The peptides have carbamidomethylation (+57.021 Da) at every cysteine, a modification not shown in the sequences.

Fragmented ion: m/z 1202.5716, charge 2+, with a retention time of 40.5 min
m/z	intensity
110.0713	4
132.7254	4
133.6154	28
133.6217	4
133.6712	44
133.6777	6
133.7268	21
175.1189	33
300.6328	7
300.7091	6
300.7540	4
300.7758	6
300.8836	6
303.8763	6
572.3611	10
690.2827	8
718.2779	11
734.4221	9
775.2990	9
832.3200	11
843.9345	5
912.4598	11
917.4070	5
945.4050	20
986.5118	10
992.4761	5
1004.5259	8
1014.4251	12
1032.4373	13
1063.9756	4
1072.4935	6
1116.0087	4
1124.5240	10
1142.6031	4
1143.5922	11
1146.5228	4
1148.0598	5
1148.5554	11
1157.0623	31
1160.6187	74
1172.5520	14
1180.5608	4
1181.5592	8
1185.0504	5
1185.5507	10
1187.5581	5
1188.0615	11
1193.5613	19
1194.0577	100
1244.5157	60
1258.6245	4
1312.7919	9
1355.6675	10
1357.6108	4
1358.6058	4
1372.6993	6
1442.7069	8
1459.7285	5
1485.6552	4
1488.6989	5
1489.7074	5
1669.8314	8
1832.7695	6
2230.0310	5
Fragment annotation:
175.1189: y1
572.3611: y4
1160.6187: y9
1372.6993: y11
1459.7285: y12
843.9345: y15++
912.4598: y16++
992.4761: y17++
1072.4935: y18++
718.2779: b5
775.2990: b6
832.3200: b7
945.4050: b8
1032.4373: b9
1244.5157: b11
1357.6108: b12
1485.6552: b13
1832.7695: b16
2230.0310: b19
1142.6031: y9-H2O
1143.5922: y9-NH3
1258.6245: y10-NH3
1355.6675: y11-NH3
1442.7069: y12-NH3
1669.8314: y15-NH3
1063.9756: y18-NH3++
1014.4251: b9-H2O
690.2827: a5
917.4070: a8
1193.5613: p-H2O++
1194.0577: p-NH3++
110.0713: imm H
1358.6058: b12 iso1
Suggested sequence: IFCCHGGLSPDLQSMEQIRR
Confidence: 0.99
Calculated monoisotopic mass: 2403.1246 Da; Mass error: +1.7 ppm; Cleavages seen: 13 of 19; Neutral mass: 2403.129 Da; Residues the ladder does not order: I1-F2, P10-D11, S14-E16, Q17-R19

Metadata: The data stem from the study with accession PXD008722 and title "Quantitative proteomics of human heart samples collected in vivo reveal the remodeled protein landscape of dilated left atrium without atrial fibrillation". Sample species: Homo sapiens. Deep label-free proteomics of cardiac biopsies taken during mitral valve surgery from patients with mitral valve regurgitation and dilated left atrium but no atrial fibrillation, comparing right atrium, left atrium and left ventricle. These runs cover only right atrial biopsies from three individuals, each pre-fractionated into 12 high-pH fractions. Conditions of this sample: material: right atrium biopsy; clinical group: mitral valve regurgitation; fraction: 5. The sample was digested using trypsin. Mass spectrometer: Q Exactive. Fragmentation method: HCD.